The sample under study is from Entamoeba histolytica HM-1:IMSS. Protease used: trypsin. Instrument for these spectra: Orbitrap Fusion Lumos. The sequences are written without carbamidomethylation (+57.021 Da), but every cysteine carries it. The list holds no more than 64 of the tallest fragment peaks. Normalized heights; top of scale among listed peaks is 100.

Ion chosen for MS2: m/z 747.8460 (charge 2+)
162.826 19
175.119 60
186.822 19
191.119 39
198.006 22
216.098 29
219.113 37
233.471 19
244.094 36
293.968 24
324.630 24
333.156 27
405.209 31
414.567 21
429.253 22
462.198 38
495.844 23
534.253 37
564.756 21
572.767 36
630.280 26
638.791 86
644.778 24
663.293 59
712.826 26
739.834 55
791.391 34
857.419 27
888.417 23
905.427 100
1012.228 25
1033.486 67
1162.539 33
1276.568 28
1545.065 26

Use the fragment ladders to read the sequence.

The precursor at m/z 747.8460 with charge 2+ has a neutral mass of 1493.677 Da.

Beginning at water plus a proton (19.018), read the y ions from the C-terminus:
y1 175.119: +156.101 = R
y3 405.209: +230.090 = a gap consistent with E + T, or M + V
y4 534.253: +129.044 = E
y5 663.293: +129.040 = E
y6 791.391: +128.098 = K
y7 905.427: +114.036 = N
y8 1033.486: +128.059 = Q
y9 1162.539: +129.053 = E
y10 1276.568: +114.029 = N
Delta (MH+ - last y): 218.12 = a gap consistent with A + F

b series, read from the N-terminus, starting from a proton (1.007):
b2 219.113: +218.106 = a gap consistent with A + F
b3 333.156: +114.043 = N
b4 462.198: +129.042 = E

So far the sequence reads <218.106>NEQNKEE<230.090>R, with masses in place of the unread parts.

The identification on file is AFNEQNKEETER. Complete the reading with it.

218.106: AF, 218.106 by calculation
230.090: TE, 230.090 by calculation
The peptide's calculated mass is 1493.675 Da.

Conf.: almost certain
Ions assigned:
175.119 → y1
191.119 → a2
216.098 → int NE-CO
219.113 → b2
244.094 → int NE
333.156 → b3
405.209 → y3
462.198 → b4
534.253 → y4
572.767 → y9-H2O 2+
630.280 → y10-NH3 2+
638.791 → y10 2+
663.293 → y5
791.391 → y6
888.417 → y7-NH3
905.427 → y7
1033.486 → y8
1162.539 → y9
1276.568 → y10